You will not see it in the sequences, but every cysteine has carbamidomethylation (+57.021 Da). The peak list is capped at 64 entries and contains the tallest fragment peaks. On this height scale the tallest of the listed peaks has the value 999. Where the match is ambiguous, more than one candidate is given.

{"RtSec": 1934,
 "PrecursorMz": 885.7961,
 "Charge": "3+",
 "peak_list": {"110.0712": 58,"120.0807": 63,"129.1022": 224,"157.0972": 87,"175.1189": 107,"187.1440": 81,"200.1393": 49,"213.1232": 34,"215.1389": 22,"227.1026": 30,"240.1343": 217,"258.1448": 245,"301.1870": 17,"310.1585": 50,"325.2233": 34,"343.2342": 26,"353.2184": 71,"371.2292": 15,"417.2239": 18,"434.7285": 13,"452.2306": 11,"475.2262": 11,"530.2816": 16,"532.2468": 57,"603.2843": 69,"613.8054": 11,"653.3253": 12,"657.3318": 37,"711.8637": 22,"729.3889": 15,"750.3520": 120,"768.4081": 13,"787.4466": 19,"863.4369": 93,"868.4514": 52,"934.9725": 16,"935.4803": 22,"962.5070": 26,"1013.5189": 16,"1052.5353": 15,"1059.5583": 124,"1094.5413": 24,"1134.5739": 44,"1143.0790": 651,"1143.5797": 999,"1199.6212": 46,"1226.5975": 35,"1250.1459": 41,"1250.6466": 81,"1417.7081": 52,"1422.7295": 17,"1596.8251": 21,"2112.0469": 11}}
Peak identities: F immonium (120.0807); a2 (129.1022); b2 (157.0972); y1 (175.1189); int(TI-CO) (187.1440); int(TI) (215.1389); b3-H2O (240.1343); b3 (258.1448); a4 (343.2342); b4-H2O (353.2184); b4 (371.2292); int(PYR) (417.2239); int(PK[Biotin]) (452.2306); y4 (475.2262); y10++ (530.2816); y5 (532.2468); y6 (603.2843); y7 (750.3520); b7 (787.4466); y8 (863.4369); int(PYRPK[Biotin]) (868.4514); y16++ (934.9725); y16++ 13C (935.4803); y9 (962.5070); y10 (1059.5583); y19-NH3++ (1134.5739); y19++ (1143.0790); y19++ 13C (1143.5797); y20++ (1199.6212); y21++ (1250.1459); y21++ 13C (1250.6466); y14 (1417.7081); b13 (1596.8251)
Suggested sequence: GVTIPYRPK[Biotin]PSSSPVIFAGGQDR 90%
Mods: biotinylation on K9 | Elemental formula: C119H187N33O34S | Calculated monoisotopic mass: 2654.3639 Da | Matched intensity: 88% | Bonds covered: 13 of 22 | Measured neutral mass: 2654.366 Da | Residues whose order the peaks leave open: G1-V2, P5-R7, P8-K9, P10-S13, G20-D22

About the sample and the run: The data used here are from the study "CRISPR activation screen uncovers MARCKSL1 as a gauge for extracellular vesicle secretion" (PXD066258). Sample: Homo sapiens. TurboID streptavidin pull-down gel bands; reduction, alkylation, in-gel trypsin digestion. The protease here was trypsin. Frag. method: HCD.